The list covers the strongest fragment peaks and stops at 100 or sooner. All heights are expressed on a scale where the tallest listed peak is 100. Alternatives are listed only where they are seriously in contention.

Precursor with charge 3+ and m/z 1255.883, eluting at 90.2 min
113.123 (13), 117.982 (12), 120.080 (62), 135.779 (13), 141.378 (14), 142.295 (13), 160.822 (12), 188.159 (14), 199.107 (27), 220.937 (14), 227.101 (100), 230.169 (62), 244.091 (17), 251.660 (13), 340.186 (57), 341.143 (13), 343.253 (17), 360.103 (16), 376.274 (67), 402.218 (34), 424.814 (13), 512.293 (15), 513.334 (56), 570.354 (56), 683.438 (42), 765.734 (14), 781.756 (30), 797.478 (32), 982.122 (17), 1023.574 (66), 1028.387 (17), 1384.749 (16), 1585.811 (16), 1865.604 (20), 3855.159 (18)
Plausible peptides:
* (tmt)-GDM(ox)S(ph)DEDDENEFFDAPEIITM(ox)PENLGHK(tmt) (good, 90%)
Mods: a TMT 6/10/11-plex tag on the N-terminus, oxidation on M3, phosphorylation on S4, oxidation on M21 and a TMT 6/10/11-plex tag on K28; Calculated mass: 3764.6153 Da; Matched intensity: 73%; Bond coverage: 8 of 27; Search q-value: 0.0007; Protein: Oxysterol-binding protein 1 (OSBP, P22059); Taxon: Homo sapiens; Measured neutral mass: 3764.627 Da; Residues the ladder does not order: G1-D2, M3-I18, I19-M21, P22-E23
Assignments: 376.27 -> y1 | 513.33 -> y2 | 570.35 -> y3 | 683.44 -> y4 | 797.48 -> y5 | 1023.57 -> y7 | 512.29 -> y7++ | 1384.75 -> y10 | 402.22 -> b2 | 199.11 -> int. PE-CO | 227.10 -> int. PE | 244.09 -> int. EN | 340.19 -> int. PEI | 341.14 -> int. PEN | 360.10 -> int. DED | 120.08 -> imm(F) | 230.17 -> tag ion

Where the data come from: Organism: Homo sapiens. Conditions of this sample: strain: KKU-213; material: biliary tract cancer cells; extract: IMAC phosphopeptide enrichment. Cleavage enzyme: trypsin. The instrument used was Q Exactive.